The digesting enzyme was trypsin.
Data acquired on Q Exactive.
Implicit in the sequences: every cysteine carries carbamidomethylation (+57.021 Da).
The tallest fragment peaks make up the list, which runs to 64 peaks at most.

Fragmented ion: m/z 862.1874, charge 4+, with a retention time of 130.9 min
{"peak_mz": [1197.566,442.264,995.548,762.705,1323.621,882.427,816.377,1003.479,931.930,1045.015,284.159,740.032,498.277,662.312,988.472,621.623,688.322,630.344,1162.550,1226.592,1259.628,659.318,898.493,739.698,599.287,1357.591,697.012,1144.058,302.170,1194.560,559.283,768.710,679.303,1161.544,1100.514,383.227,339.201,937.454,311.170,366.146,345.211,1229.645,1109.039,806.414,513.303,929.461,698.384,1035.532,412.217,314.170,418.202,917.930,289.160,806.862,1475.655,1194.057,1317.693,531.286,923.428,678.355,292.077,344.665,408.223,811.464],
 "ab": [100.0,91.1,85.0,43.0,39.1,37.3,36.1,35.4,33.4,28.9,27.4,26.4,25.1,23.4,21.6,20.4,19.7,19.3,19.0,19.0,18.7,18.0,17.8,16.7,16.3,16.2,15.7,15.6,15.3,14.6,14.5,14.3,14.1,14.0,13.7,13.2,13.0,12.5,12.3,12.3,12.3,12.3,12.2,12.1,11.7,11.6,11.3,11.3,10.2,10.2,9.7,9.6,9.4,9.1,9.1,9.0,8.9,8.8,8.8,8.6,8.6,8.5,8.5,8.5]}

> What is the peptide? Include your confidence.
RSSEVEQLSQSEDHLHLLQSFPSLNAAPPTK [99%]

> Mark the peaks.
284.159 y6-NH3²⁺ | 344.665 b6²⁺ | 345.211 y3 | 412.217 PSLN internal | 442.264 y4 | 498.277 y10²⁺ | 513.303 y5 | 531.286 a5 | 559.283 b5 | 621.623 b16³⁺ | 659.318 b17³⁺ | 688.322 b6 | 697.012 b18³⁺ | 698.384 y7 | 739.698 b19³⁺ | 740.032 b19³⁺ isotope | 768.710 b20³⁺ | 806.862 b14²⁺ | 811.464 y8 | 816.377 b7 | 898.493 y9 | 929.461 b8 | 931.930 b16²⁺ | 988.472 b17²⁺ | 995.548 y10 | 1045.015 b18²⁺ | 1109.039 b19²⁺ | 1229.645 y12 | 1475.655 b13

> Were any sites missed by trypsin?
Count: 1. Location: after R1.

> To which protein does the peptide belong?
E3 ubiquitin-protein ligase TRIM39-like (LOC115586166, A0A671TPE7), residues 289 to 319; the same sequence is also encoded elsewhere (other genes: 5).

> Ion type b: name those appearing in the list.
b5, b6, b7, b8, b13, b14, b16, b17, b18, b19 and b20.